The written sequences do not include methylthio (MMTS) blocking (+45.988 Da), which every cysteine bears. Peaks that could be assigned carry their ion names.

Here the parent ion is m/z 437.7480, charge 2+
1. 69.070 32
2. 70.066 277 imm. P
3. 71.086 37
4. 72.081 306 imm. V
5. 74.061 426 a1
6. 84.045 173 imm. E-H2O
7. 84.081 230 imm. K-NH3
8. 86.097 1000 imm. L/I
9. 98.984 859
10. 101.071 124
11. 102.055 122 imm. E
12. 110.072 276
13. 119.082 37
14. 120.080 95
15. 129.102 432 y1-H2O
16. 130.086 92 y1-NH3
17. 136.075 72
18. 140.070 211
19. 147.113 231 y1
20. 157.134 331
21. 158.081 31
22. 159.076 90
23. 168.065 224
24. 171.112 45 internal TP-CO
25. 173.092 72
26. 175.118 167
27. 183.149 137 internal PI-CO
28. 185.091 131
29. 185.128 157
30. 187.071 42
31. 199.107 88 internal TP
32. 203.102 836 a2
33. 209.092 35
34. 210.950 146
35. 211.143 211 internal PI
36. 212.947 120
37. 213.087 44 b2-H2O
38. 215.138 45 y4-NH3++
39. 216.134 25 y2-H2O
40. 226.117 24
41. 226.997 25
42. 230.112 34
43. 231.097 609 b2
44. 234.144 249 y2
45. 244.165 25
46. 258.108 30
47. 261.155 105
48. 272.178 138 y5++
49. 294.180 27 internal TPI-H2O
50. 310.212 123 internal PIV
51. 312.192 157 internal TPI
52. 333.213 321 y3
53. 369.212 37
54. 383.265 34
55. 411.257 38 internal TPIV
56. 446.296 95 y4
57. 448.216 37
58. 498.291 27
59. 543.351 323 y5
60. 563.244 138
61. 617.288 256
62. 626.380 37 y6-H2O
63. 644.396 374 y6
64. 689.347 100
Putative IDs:
1) TETPIVSK (confidence 99%)
Calculated mass: 873.4807 Da
Precursor mass error: +0.8 ppm
Protein: Vesicle-associated membrane protein-associated protein B/C (VAPB, O95292)
Measured neutral mass: 873.481 Da

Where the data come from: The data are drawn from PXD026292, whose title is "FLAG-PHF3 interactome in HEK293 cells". Sample organism: Homo sapiens. The sample: strain: HEK293T; material: cells (anti-FLAG immunoprecipitate); treatment: empty vector control; time: 48 h after transfection; extract: glycine eluate, trypsin digest. The peptides come from proteins digested with trypsin. Fragmentation by HCD; spectra measured on Q Exactive.